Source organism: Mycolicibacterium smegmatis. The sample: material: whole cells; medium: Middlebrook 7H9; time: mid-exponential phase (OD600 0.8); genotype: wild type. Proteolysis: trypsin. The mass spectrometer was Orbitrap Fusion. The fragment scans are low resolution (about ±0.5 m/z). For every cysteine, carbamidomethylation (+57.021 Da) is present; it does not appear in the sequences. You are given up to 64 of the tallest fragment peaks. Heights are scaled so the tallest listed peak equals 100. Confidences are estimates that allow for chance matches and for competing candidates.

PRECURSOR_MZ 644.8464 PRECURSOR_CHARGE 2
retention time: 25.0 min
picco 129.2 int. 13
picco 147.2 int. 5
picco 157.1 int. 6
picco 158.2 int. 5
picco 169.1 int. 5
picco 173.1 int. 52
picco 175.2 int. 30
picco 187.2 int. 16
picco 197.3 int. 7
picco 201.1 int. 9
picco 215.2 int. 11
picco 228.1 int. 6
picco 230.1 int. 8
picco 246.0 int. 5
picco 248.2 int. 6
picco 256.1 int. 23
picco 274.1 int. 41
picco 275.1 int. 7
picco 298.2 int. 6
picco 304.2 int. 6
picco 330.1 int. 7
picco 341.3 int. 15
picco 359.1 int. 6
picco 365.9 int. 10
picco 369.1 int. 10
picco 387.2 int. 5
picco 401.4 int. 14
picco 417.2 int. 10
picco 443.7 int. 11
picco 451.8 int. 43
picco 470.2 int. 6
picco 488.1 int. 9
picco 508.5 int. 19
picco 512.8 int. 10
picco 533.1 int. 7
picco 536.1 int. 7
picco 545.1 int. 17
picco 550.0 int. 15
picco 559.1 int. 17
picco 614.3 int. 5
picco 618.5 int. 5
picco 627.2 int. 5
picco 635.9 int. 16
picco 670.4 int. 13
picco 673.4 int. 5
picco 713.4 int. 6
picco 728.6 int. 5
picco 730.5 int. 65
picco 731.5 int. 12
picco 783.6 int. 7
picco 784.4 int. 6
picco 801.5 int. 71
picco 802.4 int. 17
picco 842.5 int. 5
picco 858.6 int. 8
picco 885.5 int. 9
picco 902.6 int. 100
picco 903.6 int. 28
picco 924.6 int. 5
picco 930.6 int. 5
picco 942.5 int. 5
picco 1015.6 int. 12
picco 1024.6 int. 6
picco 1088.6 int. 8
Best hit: GDTLTAGQKLER (99%)
Mods: none | Molecular formula: C53H93N17O20 | Mass error: -0.0 ppm | Backbone bonds with an ion: 9 of 11 | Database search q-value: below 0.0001 | Organism: Mycolicibacterium smegmatis
Matched peaks: 902.6 y8, 801.5 y7, 730.5 y6, 173.1 b2, 451.8 y8^2, 274.1 b3, 175.2 y1, 903.6 y8 isotope, 256.1 b3-18, 508.5 y9^2, 802.4 y7 isotope, 559.1 y10^2 or b6, 635.9 prec-18^2, 550.0 y10-18^2, 401.4 y7^2, 1015.6 y9, 731.5 y6 isotope, 417.2 y3, 365.9 y6^2, 369.1 b4-18, 885.5 y8-17, 488.1 b5, 783.6 y7-18, 157.1 y1-18, 470.2 b5-18, 304.2 y2, 713.4 y6-17, 387.2 b4, 673.4 y5